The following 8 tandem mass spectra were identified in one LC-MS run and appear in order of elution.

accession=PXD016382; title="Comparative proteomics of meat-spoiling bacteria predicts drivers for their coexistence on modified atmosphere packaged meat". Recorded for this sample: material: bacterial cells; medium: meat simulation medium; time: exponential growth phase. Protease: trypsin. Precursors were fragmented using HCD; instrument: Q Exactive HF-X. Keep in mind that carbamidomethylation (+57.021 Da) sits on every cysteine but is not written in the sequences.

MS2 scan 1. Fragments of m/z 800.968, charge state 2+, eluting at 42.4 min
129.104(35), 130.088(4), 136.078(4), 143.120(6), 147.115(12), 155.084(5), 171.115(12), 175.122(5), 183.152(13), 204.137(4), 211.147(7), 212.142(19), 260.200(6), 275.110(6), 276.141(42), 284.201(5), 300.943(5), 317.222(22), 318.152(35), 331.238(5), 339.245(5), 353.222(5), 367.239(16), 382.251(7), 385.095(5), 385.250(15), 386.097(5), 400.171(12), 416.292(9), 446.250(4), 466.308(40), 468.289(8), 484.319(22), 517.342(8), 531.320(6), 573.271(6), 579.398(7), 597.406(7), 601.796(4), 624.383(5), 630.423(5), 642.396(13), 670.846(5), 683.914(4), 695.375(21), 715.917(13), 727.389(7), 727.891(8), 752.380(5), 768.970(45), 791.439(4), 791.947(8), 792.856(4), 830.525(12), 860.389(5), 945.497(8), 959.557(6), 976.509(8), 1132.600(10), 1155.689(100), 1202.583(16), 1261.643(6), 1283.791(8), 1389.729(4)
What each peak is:
  175.122 y1
  830.525 y8
  959.557 y9
  1155.689 y11
  1283.791 y12
  642.396 y12^2
  715.917 y13^2
  171.115 b2
  318.152 b3
  446.250 b4
  683.914 y13-CH4SO^2
  382.251 b4-CH4SO
  143.120 a2
  768.970 prec-CH4SO^2
  385.250 internal GTIL
Ranking:
  AVM(ox)KPVEGTILTVAR (90%)
Modified residues: oxidation on M3; Explained intensity: 37%; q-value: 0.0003

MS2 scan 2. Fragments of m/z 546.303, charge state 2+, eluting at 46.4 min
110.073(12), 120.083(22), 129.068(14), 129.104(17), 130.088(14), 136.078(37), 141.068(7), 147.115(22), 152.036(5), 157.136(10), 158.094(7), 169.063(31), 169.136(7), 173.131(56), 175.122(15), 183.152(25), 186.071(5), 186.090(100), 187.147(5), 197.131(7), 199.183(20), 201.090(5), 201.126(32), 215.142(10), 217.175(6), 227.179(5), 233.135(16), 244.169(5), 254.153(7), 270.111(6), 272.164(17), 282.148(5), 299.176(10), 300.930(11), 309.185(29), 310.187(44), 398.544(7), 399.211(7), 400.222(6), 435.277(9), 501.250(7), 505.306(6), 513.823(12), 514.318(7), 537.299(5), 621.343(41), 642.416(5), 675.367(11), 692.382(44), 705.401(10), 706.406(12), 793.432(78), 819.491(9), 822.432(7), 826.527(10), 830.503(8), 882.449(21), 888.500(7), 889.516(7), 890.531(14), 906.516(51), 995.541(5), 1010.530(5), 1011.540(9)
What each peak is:
  175.122 y1
  435.277 y3
  621.343 y5
  692.382 y6
  793.432 y7
  906.516 y8
  186.090 b2
  299.176 b3
  400.222 b4
  888.500 y8-H2O
  169.063 b2-NH3
  282.148 b3-NH3
  158.094 a2
  537.299 prec-H2O^2
  129.068 internal AG
  187.147 internal LT-CO
  197.131 internal LT-H2O
  215.142 internal LT
  120.083 F immonium
Ranking:
  GQLTAGEFLR (99%)
Modified residues: none; Explained intensity: 44%; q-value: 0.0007; Protein: Methionyl-tRNA formyltransferase (fmt, A0AAW9KB52)

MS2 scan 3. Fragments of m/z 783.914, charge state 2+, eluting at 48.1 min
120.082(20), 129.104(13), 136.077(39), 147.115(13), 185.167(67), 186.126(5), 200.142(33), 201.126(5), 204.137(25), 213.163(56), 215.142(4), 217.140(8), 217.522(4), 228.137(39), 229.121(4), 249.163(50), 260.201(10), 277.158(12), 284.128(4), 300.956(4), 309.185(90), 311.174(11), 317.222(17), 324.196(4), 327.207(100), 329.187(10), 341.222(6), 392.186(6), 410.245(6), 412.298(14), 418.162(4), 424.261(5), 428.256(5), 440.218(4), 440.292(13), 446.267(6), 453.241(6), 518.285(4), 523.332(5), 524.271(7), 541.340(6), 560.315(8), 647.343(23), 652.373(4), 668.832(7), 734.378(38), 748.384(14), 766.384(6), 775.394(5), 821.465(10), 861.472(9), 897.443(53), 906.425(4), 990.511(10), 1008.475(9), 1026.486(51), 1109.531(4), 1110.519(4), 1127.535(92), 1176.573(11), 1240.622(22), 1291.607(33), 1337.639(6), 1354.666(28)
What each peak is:
  147.115 y1
  204.137 y2
  317.222 y3
  446.267 y4
  560.315 y5
  647.343 y6
  734.378 y7
  897.443 y8
  1026.486 y9
  1127.535 y10
  1240.622 y11
  1354.666 y12
  213.163 b2
  327.207 b3
  440.292 b4
  541.340 b5
  129.104 y1-H2O
  186.126 y2-H2O
  428.256 y4-H2O
  440.218 y8-H2O^2
  1008.475 y9-H2O
  1109.531 y10-H2O
  1110.519 y10-NH3
  1337.639 y12-NH3
  668.832 y12-H2O^2
  523.332 b5-H2O
  652.373 b6-H2O
  185.167 a2
  412.298 a4
  775.394 prec-NH3^2
  200.142 internal LN-CO
  215.142 internal LT
  228.137 internal LN
  311.174 internal NLT-H2O
  329.187 internal NLT
  341.222 internal LNL
  418.162 internal SSNE
  136.077 Y immonium
Ranking:
  VLNLTEYSSNELGK (99%)
Modified residues: none; Explained intensity: 71%; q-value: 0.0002; Protein: Gfo/Idh/MocA family oxidoreductase (RAK27_11270, A0AAW9K3D4)
Probable co-eluting peptide: YLDGEEITEEELK/2 at m/z 784.38, with y2 260.201, b2 277.158, b3 392.186, y4 518.285, y6 748.384, y7 861.472, y8 990.511, y10 1176.573, y11 1291.607

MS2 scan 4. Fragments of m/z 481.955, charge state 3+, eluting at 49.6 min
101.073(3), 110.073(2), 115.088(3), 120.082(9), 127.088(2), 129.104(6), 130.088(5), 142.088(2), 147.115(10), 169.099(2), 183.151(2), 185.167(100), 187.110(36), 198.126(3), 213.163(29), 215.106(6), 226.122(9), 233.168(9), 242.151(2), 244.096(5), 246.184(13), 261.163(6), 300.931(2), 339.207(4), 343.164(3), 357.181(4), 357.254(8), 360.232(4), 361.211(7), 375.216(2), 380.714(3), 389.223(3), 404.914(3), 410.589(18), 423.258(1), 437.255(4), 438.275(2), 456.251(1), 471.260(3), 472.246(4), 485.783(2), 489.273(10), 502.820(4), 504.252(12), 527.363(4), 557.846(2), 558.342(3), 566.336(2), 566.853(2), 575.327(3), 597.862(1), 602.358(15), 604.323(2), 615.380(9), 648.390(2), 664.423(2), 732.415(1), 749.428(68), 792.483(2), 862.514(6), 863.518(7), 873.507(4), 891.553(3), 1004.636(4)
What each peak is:
  147.115 y1
  357.254 y3
  527.363 y5
  664.423 y6
  792.483 y7
  891.553 y8
  1004.636 y9
  502.820 y9^2
  566.853 y10^2
  615.380 y11^2
  410.589 y11^3
  215.106 b2
  129.104 y1-H2O
  130.088 y1-NH3
  558.342 y10-NH3^2
  187.110 a2
  101.073 Q immonium
  110.073 H immonium
Ranking:
  DVPQLVQHGLPLK (99%)
Modified residues: none; Explained intensity: 25%; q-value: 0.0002; Protein: Pyruvate dehydrogenase E1 component subunit alpha (pdhA, A0AAW9K911)
Probable co-eluting peptide: VIFLQDVK/2 at m/z 481.30, with b2 213.163, y2 246.184, b3 360.232, y3 361.211, y4 489.273, y5 602.358, y6 749.428, y7 862.514

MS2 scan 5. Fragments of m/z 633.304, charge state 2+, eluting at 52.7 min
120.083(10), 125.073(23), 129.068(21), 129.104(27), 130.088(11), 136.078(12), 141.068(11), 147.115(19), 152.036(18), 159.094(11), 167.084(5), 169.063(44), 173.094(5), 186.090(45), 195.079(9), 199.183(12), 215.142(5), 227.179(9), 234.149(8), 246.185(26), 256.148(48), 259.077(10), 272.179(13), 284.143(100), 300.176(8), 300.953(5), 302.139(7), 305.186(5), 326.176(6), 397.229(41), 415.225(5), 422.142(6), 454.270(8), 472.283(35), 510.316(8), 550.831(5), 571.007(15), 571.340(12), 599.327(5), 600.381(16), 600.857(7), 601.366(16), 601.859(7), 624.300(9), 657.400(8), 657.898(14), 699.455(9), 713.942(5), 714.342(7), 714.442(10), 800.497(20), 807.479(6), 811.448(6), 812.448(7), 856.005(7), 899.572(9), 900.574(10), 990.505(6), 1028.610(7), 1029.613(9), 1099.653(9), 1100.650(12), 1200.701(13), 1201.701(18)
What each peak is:
  147.115 y1
  234.149 y2
  305.186 y3
  599.327 y5
  990.505 y8
  129.104 y1-H2O
  130.088 y1-NH3
  259.077 b2-NH3
  422.142 b3-NH3
  624.300 prec-H2O^2
  120.083 F immonium
  136.078 Y immonium
Ranking:
  QM(ox)YIDFFASK (90%)
Modified residues: oxidation on M2; Explained intensity: 14%; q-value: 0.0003; Protein: Alanine--tRNA ligase (alaS, A0AAW9K365)
Probable co-eluting peptide: GQPWIITAEVTVKPEVK/3 at m/z 632.37, with b2 186.090, y2 246.185, y4 472.283, y5 600.381, y7 800.497, y8 899.572, y9 1028.610, y10 1099.653, y11 1200.701

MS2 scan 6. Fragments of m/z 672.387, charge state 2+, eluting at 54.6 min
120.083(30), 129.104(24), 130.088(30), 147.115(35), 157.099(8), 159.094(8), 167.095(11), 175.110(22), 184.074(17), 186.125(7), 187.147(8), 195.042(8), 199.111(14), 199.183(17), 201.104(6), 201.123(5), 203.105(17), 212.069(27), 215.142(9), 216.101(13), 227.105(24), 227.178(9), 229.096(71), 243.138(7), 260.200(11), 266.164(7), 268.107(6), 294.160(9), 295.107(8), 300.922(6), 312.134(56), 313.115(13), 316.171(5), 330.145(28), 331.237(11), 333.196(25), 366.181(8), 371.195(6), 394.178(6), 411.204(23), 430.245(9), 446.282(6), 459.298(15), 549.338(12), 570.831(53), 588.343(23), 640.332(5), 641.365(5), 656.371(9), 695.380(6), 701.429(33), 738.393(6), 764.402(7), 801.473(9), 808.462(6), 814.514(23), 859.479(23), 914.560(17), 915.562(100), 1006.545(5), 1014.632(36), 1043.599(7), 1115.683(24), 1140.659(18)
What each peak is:
  147.115 y1
  260.200 y2
  331.237 y3
  459.298 y4
  588.343 y5
  701.429 y6
  814.514 y7
  915.562 y8
  1014.632 y9
  1115.683 y10
  229.096 b2
  330.145 b3
  129.104 y1-H2O
  130.088 y1-NH3
  549.338 y10-H2O^2
  212.069 b2-NH3
  312.134 b3-H2O
  313.115 b3-NH3
  411.204 b4-H2O
  187.147 internal TL-CO
  199.183 internal LL-CO
  215.142 internal TL
  216.101 internal NT
  227.178 internal LL
  243.138 internal LE
  371.195 internal LEQ
Ranking:
  NNTVTLLEQAIK (99%)
Modified residues: none; Explained intensity: 60%; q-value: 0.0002; Protein: RNA polymerase sigma factor SigA (rpoD, A0AAW9JNF9)
Probable co-eluting peptide: TTPELNQLIWK/2 at m/z 671.88, with b2 203.105, y2 333.196, y3 446.282, y6 801.473, y7 914.560, y8 1043.599, y9 1140.659

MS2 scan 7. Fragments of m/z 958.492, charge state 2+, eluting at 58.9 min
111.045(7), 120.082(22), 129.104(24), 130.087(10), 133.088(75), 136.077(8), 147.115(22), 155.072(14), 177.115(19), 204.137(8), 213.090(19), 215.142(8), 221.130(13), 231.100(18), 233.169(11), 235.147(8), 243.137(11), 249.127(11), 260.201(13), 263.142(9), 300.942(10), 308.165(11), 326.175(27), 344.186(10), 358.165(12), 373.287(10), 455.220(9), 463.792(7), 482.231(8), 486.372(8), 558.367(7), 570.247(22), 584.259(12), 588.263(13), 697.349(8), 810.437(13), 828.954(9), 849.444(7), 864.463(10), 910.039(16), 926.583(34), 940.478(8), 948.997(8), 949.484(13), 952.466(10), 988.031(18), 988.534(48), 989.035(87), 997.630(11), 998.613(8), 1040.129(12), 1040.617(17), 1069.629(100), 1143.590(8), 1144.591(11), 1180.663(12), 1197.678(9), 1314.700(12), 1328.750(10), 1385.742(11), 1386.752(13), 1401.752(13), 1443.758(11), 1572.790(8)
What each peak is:
  147.115 y1
  260.201 y2
  373.287 y3
  486.372 y4
  1069.629 y9
  1197.678 y10
  1443.758 y12
  1572.790 y13
  231.100 b2
  344.186 b3
  588.263 b5
  129.104 y1-H2O
  130.087 y1-NH3
  1180.663 y10-NH3
  213.090 b2-H2O
  326.175 b3-H2O
  455.220 b4-H2O
  570.247 b5-H2O
  949.484 prec-H2O^2
  358.165 internal IED
  584.259 internal PEEID
  697.349 internal PEEIDI
Ranking:
  ETIEDMQPEEIDILIK (99%)
Modified residues: none; Explained intensity: 37%; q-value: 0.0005; Protein: MarR family transcriptional regulator (RAK27_06155, A0AAW9JNN8)

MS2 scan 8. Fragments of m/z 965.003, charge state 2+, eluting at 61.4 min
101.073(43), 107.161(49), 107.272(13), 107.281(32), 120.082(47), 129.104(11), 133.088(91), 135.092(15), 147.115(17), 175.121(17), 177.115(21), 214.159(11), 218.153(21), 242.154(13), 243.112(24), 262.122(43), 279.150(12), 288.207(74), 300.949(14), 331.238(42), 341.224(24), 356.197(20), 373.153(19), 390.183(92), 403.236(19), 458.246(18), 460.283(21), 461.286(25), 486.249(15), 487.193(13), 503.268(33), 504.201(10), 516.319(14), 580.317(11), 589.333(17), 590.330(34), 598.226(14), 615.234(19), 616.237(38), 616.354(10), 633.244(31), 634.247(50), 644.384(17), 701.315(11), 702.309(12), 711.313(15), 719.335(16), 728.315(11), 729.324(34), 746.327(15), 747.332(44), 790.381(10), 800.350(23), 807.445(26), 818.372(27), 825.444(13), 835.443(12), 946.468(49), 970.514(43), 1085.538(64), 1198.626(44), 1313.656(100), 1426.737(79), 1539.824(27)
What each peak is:
  175.121 y1
  288.207 y2
  403.236 y3
  516.319 y4
  644.384 y5
  807.445 y6
  970.514 y7
  1085.538 y8
  1198.626 y9
  1313.656 y10
  1426.737 y11
  1539.824 y12
  262.122 b2
  390.183 b3
  503.268 b4
  616.354 b5
  825.444 y13-H2O^2
  373.153 b3-NH3
  214.159 internal QL-CO
  242.154 internal QL
  243.112 internal NQ
  356.197 internal NQL
  101.073 Q immonium
  120.082 F immonium
Ranking:
  FNQLLDLDYYQLDLR (99%)
Modified residues: none; Explained intensity: 48%; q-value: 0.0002; Protein: N-acetyltransferase family protein (RAK27_14230, A0AAW9JSM4)